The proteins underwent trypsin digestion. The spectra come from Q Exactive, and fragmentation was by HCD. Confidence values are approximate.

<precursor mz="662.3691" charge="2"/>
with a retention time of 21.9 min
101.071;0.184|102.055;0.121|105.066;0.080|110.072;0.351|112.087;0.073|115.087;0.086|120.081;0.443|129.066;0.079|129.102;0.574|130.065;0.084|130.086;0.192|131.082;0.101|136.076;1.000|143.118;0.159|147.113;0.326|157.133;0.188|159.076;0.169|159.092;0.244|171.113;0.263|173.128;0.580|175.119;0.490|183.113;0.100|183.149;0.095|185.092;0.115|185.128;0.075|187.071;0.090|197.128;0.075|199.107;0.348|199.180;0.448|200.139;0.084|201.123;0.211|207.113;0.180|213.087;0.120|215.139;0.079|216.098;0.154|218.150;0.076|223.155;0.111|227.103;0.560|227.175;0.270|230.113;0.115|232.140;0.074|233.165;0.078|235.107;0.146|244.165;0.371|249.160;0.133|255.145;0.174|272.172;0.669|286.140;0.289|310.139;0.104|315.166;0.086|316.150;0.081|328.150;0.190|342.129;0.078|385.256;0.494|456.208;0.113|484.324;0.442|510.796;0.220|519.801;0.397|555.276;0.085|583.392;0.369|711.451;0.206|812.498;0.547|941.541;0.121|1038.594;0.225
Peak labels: 272.172 (y2), 812.498 (y7), 385.256 (y3), 175.119 (y1), 484.324 (y4), 519.801 (y9²⁺), 583.392 (y5), 286.140 (b3), 171.113 (b2), 1038.594 (y9), 510.796 (y9-H2O²⁺), 711.451 (y6), 328.150 (int(PET)), 101.071 (imm. Q), 255.145 (y2-NH3), 143.118 (a2), 102.055 (imm. E), 941.541 (y8), 456.208 (int(PETQ)), 310.139 (int(PET-H2O)), 555.276 (int(PETQV)), 342.129 (int(DPE)), 112.087 (imm. R-NH3)
Putative peptide: LGDPETQVVLPR
Confidence: confident
Other candidates: none close
Elemental formula: C58H98N16O19; Mass error: +3.2 ppm; Matched intensity: 41%; Cleavages seen: 10 of 11; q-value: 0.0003; Observed mass: 1322.724 Da